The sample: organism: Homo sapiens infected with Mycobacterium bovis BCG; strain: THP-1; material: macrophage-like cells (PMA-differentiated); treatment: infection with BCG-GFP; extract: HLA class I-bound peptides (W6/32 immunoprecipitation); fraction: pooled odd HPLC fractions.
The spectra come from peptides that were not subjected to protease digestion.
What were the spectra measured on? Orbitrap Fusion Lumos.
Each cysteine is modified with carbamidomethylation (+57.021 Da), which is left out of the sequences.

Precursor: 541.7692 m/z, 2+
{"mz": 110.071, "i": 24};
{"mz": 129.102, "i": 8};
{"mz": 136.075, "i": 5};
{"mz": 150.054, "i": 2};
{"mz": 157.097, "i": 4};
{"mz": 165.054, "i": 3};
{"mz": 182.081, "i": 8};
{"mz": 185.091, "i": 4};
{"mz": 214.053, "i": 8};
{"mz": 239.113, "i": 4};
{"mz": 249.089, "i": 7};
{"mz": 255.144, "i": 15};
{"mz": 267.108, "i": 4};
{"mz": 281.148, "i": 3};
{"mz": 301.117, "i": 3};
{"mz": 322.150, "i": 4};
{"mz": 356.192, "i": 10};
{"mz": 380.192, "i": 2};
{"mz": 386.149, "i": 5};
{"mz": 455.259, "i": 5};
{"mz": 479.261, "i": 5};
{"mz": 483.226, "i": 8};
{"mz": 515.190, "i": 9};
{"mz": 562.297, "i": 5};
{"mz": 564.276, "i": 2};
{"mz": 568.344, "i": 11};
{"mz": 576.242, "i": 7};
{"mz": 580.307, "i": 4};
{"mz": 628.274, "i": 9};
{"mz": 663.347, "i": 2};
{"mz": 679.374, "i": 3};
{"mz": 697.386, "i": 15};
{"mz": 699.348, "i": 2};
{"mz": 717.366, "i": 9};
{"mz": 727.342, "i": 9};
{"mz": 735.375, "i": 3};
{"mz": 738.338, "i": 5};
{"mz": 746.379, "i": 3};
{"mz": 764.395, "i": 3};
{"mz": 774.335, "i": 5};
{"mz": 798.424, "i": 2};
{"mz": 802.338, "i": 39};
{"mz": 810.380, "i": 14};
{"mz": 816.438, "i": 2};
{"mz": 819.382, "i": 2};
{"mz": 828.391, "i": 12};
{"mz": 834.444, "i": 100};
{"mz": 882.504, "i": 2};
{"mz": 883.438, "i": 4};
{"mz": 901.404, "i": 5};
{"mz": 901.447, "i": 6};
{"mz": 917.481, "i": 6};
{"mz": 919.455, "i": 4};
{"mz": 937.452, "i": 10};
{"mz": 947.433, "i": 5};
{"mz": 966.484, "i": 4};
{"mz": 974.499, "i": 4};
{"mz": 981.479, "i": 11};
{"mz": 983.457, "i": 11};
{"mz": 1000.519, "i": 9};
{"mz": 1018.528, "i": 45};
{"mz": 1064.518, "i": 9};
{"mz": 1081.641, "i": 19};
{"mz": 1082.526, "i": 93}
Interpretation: TM[+15.9949]HELVTHV
How sure: 99%
Modified residues: oxidation on M2
Cleavages seen: 8 of 8
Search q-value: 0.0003
Stretches of unproven order: none
Peak annotations:
- 255.144: y2
- 356.192: y3
- 455.259: y4
- 568.344: y5
- 697.386: y6
- 834.444: y7
- 981.479: y8
- 249.089: b2
- 386.149: b3
- 515.190: b4
- 628.274: b5
- 727.342: b6
- 828.391: b7
- 483.226: b8++
- 679.374: y6-H2O
- 816.438: y7-H2O
- 917.481: y8-CH4SO
- 185.091: b2-CH4SO
- 322.150: b3-CH4SO
- 564.276: b5-CH4SO
- 663.347: b6-CH4SO
- 764.395: b7-CH4SO
- 810.380: b7-H2O
- 901.447: b8-CH4SO
- 947.433: b8-H2O
- 699.348: a6
- 1082.526: precursor
- 239.113: int. TH
- 267.108: int. HE
- 380.192: int. HEL
- 479.261: int. HELV
- 110.071: imm(H)